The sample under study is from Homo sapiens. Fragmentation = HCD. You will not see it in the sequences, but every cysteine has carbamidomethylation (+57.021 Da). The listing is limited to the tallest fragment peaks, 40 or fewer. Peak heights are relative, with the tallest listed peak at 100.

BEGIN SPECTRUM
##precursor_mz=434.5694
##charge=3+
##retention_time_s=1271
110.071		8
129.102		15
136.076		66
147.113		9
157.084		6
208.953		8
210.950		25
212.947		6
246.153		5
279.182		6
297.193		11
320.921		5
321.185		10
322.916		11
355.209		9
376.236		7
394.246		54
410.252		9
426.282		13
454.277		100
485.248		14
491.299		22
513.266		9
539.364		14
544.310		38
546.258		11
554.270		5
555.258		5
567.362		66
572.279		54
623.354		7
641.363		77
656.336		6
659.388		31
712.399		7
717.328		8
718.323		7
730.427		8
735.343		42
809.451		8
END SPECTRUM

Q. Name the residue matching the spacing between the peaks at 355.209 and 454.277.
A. They sit 99.068 apart, and that matches valine (V) (residue mass 99.068).

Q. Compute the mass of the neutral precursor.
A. Computed: 1300.686 Da. Method: (m/z − 1.00728) × 3.

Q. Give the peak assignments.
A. 147.113 [y1 +K] | 485.248 [y4 +SNH] | 572.279 [y5 +S] | 735.343 [y6 +Y] | 355.209 [b3 +RPT] | 454.277 [b4 +V] | 567.362 [b5 +I] | 730.427 [b6 +Y] | 129.102 [y1-H2O] | 554.270 [y5-H2O] | 555.258 [y5-NH3] | 717.328 [y6-H2O] | 718.323 [y6-NH3] | 426.282 [a4] | 539.364 [a5] | 110.071 [immonium H] | 136.076 [immonium Y]

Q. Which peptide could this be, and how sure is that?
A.
1) RPTVIYSSNHK (99%)

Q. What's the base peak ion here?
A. m/z 454.277 corresponds to b4, i.e. the first 4 residues (RPTV), charge 1+.